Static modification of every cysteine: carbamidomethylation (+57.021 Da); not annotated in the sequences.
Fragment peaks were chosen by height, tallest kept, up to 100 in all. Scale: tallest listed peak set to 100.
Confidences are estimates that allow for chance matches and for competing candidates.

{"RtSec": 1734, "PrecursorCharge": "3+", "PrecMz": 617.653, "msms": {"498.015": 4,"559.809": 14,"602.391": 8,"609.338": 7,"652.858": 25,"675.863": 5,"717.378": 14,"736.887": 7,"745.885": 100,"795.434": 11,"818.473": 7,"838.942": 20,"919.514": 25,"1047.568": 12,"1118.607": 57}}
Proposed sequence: SSSVGESVAQTSEKDVLK
Estimated confidence: confident
Could also be: none
Mods: none
Calculated monoisotopic mass: 1849.9269 Da
Share of listed intensity explained: 97%
Bonds covered: 11 of 17
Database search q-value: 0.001
Protein's organism: Arabidopsis thaliana
Neutral mass: 1849.937 Da
Residues whose order the peaks leave open: S12-E13, K14-K18
Matched peaks: y10(2+) (559.809); y5 (602.391); y11(2+) (609.338); y12(2+) (652.858); y13(2+) (717.378); y14-H2O(2+) (736.887); y14(2+) (745.885); y15(2+) (795.434); y7 (818.473); y16(2+) (838.942); y8 (919.514); y9 (1047.568); y10 (1118.607)

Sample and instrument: In terms of species, the sample is from Arabidopsis thaliana. Experimental condition: strain: Col-0; time: 2.5 weeks growth; medium: soil, 16 hour photoperiod. The digest was prepared with trypsin. Instrument of acquisition: Q Exactive.